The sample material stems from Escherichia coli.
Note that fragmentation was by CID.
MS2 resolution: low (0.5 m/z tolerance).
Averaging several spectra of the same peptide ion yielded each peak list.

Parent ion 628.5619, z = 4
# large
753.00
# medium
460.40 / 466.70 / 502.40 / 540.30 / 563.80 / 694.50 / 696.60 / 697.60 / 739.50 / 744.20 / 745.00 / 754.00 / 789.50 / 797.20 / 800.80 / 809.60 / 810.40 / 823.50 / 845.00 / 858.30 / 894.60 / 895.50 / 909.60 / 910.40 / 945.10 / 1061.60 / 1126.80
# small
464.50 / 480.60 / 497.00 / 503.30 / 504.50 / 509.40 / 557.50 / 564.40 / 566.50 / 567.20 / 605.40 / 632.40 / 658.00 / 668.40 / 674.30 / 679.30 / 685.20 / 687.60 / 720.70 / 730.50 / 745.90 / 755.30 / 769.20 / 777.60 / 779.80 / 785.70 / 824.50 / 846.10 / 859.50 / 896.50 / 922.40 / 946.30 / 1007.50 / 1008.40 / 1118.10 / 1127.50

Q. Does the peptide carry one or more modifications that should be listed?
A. Yes; oxidation on M1.

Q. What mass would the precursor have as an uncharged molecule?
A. The calculation (m/z − 1.00728) × 4 returns 2510.218 Da.

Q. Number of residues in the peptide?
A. Its length is 22 residues.

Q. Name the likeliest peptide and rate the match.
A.
1) M(ox)VHNGIEYGDMQLIAEAYSLLK, 98%

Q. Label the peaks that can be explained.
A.
- y4+, 460.40
- y6+, 694.50
- y7+, 823.50
- y8+, 894.60
- y9++, 504.50
- y15++, 858.30
- y16++, 922.40
- b6+, 668.40
- b9++, 509.40
- b11++, 632.40
- b12++, 696.60
- b13++, 753.00
- b14++, 809.60
- b15++, 845.00
- b16++, 909.60
- b17++, 945.10
- b20++, 1126.80
- y5-H2O+, 605.40
- y18++ or y9+, 1007.50
- y7+ isotope, 824.50
- y8+ isotope, 895.50

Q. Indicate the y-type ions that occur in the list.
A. y4, y6, y7, y8, y9, y15 and y16.

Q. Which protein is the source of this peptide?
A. 6-phosphogluconate dehydrogenase, decarboxylating (gnd, P00350), residues 184 to 205.